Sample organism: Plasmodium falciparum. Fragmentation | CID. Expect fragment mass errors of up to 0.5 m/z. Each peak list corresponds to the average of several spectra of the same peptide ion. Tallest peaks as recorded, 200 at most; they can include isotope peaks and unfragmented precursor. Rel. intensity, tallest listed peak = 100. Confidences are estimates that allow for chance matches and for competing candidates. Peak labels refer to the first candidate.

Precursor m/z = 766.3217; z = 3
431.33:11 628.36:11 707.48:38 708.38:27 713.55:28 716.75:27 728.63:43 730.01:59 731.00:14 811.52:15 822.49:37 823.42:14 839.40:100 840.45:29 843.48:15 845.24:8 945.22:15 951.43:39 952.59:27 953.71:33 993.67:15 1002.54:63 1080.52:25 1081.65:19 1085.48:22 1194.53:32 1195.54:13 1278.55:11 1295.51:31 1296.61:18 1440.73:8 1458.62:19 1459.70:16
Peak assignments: [(431.33, "y(3)"), (628.36, "b(6)-98"), (707.48, "y(5)"), (730.01, "y(11)^2+"), (811.52, "b(14)-98^2+"), (822.49, "y(6)"), (823.42, "y(6) 13C"), (839.40, "b(7)"), (840.45, "b(7) 13C"), (843.48, "y(13)^2+"), (951.43, "y(7)"), (952.59, "y(7) 13C"), (953.71, "b(16)-98^2+"), (993.67, "b(16)-18^2+"), (1002.54, "b(16)^2+ or b(8)"), (1080.52, "y(8)"), (1081.65, "y(8) 13C"), (1085.48, "b(9)-18"), (1194.53, "y(9)"), (1195.54, "y(9) 13C"), (1278.55, "y(10)-17"), (1295.51, "y(10)"), (1296.61, "y(10) 13C"), (1440.73, "y(11)-18"), (1458.62, "y(11)"), (1459.70, "y(11) 13C")]
Rank 1: SRS(+79.97)SNNIYTNEEDEFHFK
Confidence in the match: 0.45
Other possibilities: SRSS(+79.97)NNIYTNEEDEFHFK (prob. 0.30); S(+79.97)RSSNNIYTNEEDEFHFK (prob. 0.25)
The doubt is over which residue is modified.